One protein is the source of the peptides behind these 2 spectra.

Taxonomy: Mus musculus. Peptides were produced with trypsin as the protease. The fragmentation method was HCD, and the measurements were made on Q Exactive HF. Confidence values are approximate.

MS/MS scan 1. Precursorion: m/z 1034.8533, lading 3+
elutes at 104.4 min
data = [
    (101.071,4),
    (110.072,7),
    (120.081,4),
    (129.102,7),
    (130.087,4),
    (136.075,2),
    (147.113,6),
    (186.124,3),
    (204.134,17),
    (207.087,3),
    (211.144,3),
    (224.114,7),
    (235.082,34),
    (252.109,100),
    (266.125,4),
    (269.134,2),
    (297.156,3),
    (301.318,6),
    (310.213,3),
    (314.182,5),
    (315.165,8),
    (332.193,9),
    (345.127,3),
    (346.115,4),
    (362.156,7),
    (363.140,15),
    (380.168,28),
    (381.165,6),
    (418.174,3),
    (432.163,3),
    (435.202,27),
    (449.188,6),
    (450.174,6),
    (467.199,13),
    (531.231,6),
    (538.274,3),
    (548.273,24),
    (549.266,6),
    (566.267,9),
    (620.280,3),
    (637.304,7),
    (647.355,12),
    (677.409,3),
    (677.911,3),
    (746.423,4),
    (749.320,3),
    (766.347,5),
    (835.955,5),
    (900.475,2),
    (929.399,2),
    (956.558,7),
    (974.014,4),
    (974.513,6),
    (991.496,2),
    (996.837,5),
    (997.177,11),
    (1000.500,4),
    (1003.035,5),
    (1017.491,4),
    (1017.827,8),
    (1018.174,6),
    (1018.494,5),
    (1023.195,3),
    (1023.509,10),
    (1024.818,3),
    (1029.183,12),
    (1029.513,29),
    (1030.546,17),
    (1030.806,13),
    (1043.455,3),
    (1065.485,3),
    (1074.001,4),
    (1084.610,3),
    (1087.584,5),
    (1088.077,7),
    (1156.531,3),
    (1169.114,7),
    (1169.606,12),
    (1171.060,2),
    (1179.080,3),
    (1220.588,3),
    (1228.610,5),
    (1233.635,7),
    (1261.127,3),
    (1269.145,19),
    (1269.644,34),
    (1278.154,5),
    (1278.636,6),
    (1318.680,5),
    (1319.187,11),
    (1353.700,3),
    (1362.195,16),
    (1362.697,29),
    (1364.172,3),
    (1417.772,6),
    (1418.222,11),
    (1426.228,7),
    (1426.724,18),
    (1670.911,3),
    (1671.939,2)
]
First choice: NHQSVAEYNIFEGMELRGAPLVVICQGK
How sure: 99%
Fragment ions: imm. Q at 101.071; imm. H at 110.072; imm. F at 120.081; y1-H2O at 129.102; y1-NH3 at 130.087; imm. Y at 136.075; y1 at 147.113; y2-H2O at 186.124; y2 at 204.134; internal PL at 211.144; a2 at 224.114; b2-NH3 at 235.082; b2 at 252.109; internal HQ at 266.125; internal PLV at 310.213; y3-H2O at 314.182; y3-NH3 at 315.165; y3 at 332.193; b3-H2O at 362.156; b3-NH3 at 363.140; b3 at 380.168; y4-NH3 at 418.174; y4 at 435.202; b4-H2O at 449.188; b4-NH3 at 450.174; b4 at 467.199; a5 at 538.274; b5 at 566.267; b6-NH3 at 620.280; b6 at 637.304; y6 at 647.355; y13 2+ at 677.409; y13 2+ M+1 at 677.911; y7 at 746.423; b7-NH3 at 749.320; b7 at 766.347; y16 2+ at 835.955; y17 2+ at 900.475; y9 at 956.558; y18 2+ at 974.014; y18 2+ M+1 at 974.513; y27 3+ at 996.837; y27 3+ M+1 at 997.177; p-NH3 3+ at 1029.183; p-NH3 3+ M+1 at 1029.513; y19 2+ at 1030.546; b9 at 1043.455; b19-NH3 2+ at 1065.485; b19 2+ at 1074.001; y11 at 1084.610; y20 2+ at 1087.584; y20 2+ M+1 at 1088.077; b10 at 1156.531; y21 2+ at 1169.114; y21 2+ M+1 at 1169.606; b21 2+ at 1179.080; b22 2+ at 1228.610; y22 2+ at 1233.635; y23 2+ at 1269.145; y23 2+ M+1 at 1269.644; y24 2+ at 1318.680; y24 2+ M+1 at 1319.187; y25 2+ at 1362.195; y25 2+ M+1 at 1362.697; y26 2+ at 1426.228; y26 2+ M+1 at 1426.724; y16 at 1670.911

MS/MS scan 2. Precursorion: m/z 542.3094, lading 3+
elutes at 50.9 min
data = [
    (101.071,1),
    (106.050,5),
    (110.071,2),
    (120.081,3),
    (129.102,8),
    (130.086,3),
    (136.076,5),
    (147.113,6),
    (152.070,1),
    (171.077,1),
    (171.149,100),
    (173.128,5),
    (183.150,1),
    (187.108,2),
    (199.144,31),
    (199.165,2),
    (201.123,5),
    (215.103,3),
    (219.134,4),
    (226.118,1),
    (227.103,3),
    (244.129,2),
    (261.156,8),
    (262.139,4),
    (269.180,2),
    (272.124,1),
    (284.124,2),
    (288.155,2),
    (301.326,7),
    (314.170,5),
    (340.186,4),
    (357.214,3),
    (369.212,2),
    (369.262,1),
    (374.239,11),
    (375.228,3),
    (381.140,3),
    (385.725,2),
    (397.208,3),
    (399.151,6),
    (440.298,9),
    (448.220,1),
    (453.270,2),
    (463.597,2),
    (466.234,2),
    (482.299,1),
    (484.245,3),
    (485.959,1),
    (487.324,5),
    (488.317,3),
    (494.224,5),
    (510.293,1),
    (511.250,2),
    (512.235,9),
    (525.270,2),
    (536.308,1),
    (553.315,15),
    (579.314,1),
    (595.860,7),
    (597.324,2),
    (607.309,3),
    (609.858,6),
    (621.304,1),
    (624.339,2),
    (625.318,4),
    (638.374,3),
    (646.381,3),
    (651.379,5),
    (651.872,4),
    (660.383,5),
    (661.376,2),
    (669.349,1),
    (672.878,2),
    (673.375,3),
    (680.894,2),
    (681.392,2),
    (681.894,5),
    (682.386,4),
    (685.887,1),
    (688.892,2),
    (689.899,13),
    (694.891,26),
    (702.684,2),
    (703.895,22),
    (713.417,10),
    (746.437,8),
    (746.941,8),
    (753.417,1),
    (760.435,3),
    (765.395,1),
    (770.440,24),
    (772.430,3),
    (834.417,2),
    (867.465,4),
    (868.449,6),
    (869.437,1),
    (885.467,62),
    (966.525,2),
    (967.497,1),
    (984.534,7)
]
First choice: RIVAPPGGRSNITSLS
How sure: 99%
Fragment ions: y1 at 106.050; y2-H2O at 201.123; y2 at 219.134; b5 2+ at 269.180; y3-H2O at 288.155; b3 at 369.262; b4 at 440.298; p-H2O 3+ at 536.308; b11 2+ at 553.315; b12 2+ at 609.858; b13-H2O 2+ at 651.379; b13-NH3 2+ at 651.872; b13 2+ at 660.383; b14-H2O 2+ at 694.891; b14 2+ at 703.895; b15 2+ at 760.435

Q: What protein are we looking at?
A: Dihydropyrimidinase-related protein 3 (Dpysl3, Q62188).

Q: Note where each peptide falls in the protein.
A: NHQSVAEYNIFEGMELRGAPLVVICQGK (424-451), RIVAPPGGRSNITSLS (555-570).

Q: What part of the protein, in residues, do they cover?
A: The peptides cover 44 of the 570 residues, i.e. 8%.